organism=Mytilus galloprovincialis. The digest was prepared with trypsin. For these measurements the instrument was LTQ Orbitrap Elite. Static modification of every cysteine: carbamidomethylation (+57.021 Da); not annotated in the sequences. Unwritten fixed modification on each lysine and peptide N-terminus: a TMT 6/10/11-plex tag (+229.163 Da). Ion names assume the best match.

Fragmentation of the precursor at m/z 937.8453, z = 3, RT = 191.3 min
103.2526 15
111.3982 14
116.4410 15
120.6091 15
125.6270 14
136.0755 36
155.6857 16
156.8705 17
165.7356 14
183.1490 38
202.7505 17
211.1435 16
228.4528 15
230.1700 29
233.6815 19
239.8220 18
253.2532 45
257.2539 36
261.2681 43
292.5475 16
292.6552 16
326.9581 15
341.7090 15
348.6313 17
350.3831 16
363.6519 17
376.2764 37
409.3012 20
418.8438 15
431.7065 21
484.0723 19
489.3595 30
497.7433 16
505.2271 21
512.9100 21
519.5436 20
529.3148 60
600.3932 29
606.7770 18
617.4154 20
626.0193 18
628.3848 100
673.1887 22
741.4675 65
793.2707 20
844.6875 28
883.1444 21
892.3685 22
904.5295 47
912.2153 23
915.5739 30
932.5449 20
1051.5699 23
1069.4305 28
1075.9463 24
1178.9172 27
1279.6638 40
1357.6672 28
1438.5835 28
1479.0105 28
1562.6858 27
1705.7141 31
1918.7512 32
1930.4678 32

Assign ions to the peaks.
immonium Y	136.0755
tag ion	230.1700
y1	376.2764
y2	489.3595
b3	529.3148
y3-NH3	600.3932
y3	617.4154
b4	628.3848
b5	741.4675
b6	904.5295
y6	915.5739
b7	1051.5699
b9	1279.6638

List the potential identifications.
  GLEVIYM(ox)IDPIDEYAVQQLK 99%